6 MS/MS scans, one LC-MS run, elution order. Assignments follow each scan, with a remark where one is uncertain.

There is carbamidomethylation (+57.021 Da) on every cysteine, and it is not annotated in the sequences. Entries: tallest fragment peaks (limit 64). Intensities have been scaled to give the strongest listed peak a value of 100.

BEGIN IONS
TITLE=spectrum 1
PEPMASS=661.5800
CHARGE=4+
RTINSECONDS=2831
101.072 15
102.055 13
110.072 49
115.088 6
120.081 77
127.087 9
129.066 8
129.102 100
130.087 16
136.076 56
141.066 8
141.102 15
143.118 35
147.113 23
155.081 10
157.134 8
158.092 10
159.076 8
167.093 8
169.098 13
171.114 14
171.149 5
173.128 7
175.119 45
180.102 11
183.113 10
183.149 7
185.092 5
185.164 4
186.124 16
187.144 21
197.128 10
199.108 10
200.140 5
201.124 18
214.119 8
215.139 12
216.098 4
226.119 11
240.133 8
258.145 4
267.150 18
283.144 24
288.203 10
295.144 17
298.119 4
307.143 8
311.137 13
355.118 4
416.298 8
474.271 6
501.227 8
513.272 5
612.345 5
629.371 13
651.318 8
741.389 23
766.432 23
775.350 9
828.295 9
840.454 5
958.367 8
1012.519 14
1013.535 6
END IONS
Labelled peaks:
175.119 → y1+ +R
629.371 → y5+
766.432 → y6+ +H
129.066 → b2+ +AG
513.272 → b5+ +DRL
612.345 → b6+ +V
741.389 → b7+ +E
840.454 → b8+ +V
158.092 → y1-NH3+
651.318 → y11-H2O++
101.072 → a2+
216.098 → a3+
102.055 → immonium E
110.072 → immonium H
Shortlist:
- AGDRLVEVN[Deamidated]GVNVEGETHHQVVQR - 85%

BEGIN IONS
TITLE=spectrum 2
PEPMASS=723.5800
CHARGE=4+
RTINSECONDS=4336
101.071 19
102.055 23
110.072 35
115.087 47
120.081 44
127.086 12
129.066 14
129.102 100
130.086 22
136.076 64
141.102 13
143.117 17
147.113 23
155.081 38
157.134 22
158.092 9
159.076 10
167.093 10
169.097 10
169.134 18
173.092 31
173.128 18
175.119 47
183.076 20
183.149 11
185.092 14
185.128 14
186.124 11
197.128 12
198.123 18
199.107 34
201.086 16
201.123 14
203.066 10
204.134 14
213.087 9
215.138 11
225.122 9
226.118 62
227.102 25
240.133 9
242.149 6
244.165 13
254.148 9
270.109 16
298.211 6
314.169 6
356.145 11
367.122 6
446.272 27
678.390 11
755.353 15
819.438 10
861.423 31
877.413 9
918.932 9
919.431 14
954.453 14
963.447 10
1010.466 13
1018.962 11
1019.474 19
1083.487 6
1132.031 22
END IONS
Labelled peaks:
175.119 → y1+ +R
446.272 → y4+ +SAL
861.423 → y15++
918.932 → y16++ +D
954.453 → y17++ +A
1018.962 → y18++ +E
1083.487 → y19++ +E
1132.031 → y20++ +P
201.086 → b2+ +EA
158.092 → y1-NH3+
1010.466 → y18-NH3++
183.076 → b2-H2O+
270.109 → b3-H2O+
102.055 → a1+
173.092 → a2+
356.145 → int PEE
101.071 → immonium Q
919.431 → y16++ isotope
Shortlist:
- EASDPQPEEADGGLKSWRESCDSALR at M+1 - 90%

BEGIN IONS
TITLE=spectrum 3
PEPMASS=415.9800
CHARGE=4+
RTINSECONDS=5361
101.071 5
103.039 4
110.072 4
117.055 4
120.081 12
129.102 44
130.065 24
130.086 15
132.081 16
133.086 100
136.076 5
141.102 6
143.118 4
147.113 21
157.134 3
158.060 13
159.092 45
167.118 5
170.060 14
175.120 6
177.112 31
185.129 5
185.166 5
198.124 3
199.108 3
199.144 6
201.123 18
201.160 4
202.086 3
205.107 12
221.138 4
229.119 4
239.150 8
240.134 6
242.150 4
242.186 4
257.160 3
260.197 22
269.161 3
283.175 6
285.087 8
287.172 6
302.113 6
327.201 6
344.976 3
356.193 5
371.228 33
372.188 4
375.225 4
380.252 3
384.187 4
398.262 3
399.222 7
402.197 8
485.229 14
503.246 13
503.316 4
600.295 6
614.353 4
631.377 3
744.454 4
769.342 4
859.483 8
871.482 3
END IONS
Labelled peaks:
147.113 → y1+ +K
260.197 → y2+ +L
375.225 → y3+ +D
503.316 → y4+ +K
631.377 → y5+ +Q
744.454 → y6+ +I
859.483 → y7+ +D
287.172 → b3+ +KSA
402.197 → b4+ +D
503.246 → b5+ +T
129.102 → y1-H2O+
130.086 → y1-NH3+
242.186 → y2-H2O+
614.353 → y5-NH3+
198.124 → b2-H2O+
199.108 → b2-NH3+
269.161 → b3-H2O+
384.187 → b4-H2O+
485.229 → b5-H2O+
372.188 → int QKD
101.071 → immonium Q
159.092 → immonium W
Shortlist:
- KSADTLWDIQKDLK - 99%

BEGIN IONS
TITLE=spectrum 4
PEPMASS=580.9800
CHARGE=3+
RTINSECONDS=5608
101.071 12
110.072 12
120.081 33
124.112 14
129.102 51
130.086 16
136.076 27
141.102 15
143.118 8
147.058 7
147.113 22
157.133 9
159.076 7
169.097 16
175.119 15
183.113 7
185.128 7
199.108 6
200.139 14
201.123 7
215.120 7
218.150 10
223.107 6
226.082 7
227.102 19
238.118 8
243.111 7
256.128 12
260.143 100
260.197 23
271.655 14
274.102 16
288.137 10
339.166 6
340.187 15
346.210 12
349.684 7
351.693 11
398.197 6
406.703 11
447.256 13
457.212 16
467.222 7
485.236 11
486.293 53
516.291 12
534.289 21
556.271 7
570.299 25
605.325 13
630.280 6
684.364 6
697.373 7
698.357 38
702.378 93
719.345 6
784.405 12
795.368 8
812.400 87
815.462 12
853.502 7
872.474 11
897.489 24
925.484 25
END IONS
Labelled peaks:
147.113 → y1+ +K
218.150 → y2+ +A
346.210 → y4+ +GA
447.256 → y5+ +T
534.289 → y6+ +S
605.325 → y7+ +A
702.378 → y8+ +P
351.693 → y8++
815.462 → y9+ +I
457.212 → b5+
570.299 → b6+ +L
698.357 → b7+ +Q
349.684 → b7++
812.400 → b8+ +N
406.703 → b8++
925.484 → b9+ +I
129.102 → y1-H2O+
130.086 → y1-NH3+
200.139 → y2-H2O+
201.123 → y2-NH3+
684.364 → y8-H2O+
795.368 → b8-NH3+
784.405 → a8+
897.489 → a9+
141.102 → int PA-CO
157.133 → int AL-CO
159.076 → int AS
169.097 → int PA
185.128 → int AL
238.118 → int PAS-H2O
243.111 → int QN
256.128 → int PAS
485.236 → int PASTGA
101.071 → immonium Q
Shortlist:
- DGRGALQNIIPASTGAAK at M+1 - 90%

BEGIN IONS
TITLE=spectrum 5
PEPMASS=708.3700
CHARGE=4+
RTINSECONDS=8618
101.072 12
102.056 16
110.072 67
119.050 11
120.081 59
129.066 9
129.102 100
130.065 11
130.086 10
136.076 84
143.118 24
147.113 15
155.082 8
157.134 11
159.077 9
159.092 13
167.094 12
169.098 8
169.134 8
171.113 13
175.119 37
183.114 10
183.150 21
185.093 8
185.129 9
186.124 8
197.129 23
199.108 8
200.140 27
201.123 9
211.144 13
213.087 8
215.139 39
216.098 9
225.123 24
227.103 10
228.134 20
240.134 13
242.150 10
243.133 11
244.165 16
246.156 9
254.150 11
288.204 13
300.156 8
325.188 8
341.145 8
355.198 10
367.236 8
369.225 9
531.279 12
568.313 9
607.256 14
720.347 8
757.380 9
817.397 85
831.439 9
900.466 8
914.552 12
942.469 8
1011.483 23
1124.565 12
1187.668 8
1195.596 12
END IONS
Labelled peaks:
175.119 → y1+ +R
607.256 → y6+
720.347 → y7+ +L
817.397 → y8+ +P
1011.483 → y10+ +GH
1124.565 → y11+ +L
1195.596 → y12+ +A
243.133 → b2+ +EL
300.156 → b3+ +G
225.123 → b2-H2O+
102.056 → a1+
215.139 → a2+
216.098 → int GAS
242.150 → int GAI
355.198 → int PEK
568.313 → int PEKVN
110.072 → immonium H
Shortlist:
- ELGLN[Deamidated]PEKVNIEGGAIALGHPLGASGCR - 45%
- ELGLNPEKVN[Deamidated]IEGGAIALGHPLGASGCR - 35%
- ELGLNPEKVNIEGGAIALGHPLGASGCR at M+1 - 5%

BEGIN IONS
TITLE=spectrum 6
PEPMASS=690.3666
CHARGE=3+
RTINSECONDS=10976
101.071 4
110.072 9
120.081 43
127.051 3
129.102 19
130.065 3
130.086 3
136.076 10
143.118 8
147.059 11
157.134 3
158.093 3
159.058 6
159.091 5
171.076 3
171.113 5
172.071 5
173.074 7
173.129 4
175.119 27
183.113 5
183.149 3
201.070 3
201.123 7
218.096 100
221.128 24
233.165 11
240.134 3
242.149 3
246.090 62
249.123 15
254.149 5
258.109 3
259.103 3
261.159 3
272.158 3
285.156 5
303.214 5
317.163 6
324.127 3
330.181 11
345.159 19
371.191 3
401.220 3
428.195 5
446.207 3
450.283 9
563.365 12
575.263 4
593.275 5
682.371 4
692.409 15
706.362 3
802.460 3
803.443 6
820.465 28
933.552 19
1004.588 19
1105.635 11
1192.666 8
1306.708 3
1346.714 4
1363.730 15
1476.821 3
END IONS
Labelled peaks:
175.119 → y1+ +R
303.214 → y2+ +K
450.283 → y3+ +F
563.365 → y4+ +L
692.409 → y5+ +E
820.465 → y6+ +Q
933.552 → y7+ +I
1004.588 → y8+ +A
1105.635 → y9+ +T
1192.666 → y10+ +S
1306.708 → y11+ +N
1363.730 → y12+ +G
682.371 → y12++
1476.821 → y13+ +I
246.090 → b2+ +[Carbamyl]-MA
345.159 → b3+ +V
446.207 → b4+ +T
593.275 → b5+ +F
706.362 → b6+ +I
158.093 → y1-NH3+
802.460 → y6-H2O+
803.443 → y6-NH3+
1346.714 → y12-NH3+
428.195 → b4-H2O+
575.263 → b5-H2O+
147.059 → a1+
218.096 → a2+
317.163 → a3+
143.118 → int AV-CO
171.113 → int AV
172.071 → int GN
173.129 → int VT-CO
183.113 → int VT-H2O
201.123 → int VT
221.128 → int TF-CO
233.165 → int FI-CO
242.149 → int IQ
249.123 → int TF
254.149 → int AVT-H2O
258.109 → int QE
259.103 → int GNS
261.159 → int FI
272.158 → int AVT
285.156 → int IGN
371.191 → int IQE
101.071 → immonium Q
120.081 → immonium F
Shortlist:
- [Carbamyl]-MAVTFIGNSTAIQELFKR - 99%

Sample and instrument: Sample source (organism): Homo sapiens. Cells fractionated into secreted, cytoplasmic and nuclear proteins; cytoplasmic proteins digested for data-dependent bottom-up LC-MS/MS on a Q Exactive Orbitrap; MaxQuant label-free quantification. The sample: strain: HUVEC (primary human umbilical vein endothelial cells); material: endothelial cells; extract: cytoplasmic protein fraction; treatment: untreated control; method: Q Exactive, data-dependent acquisition, label-free. The protein sample was treated with trypsin for digestion. Tandem mass spectra were obtained by HCD.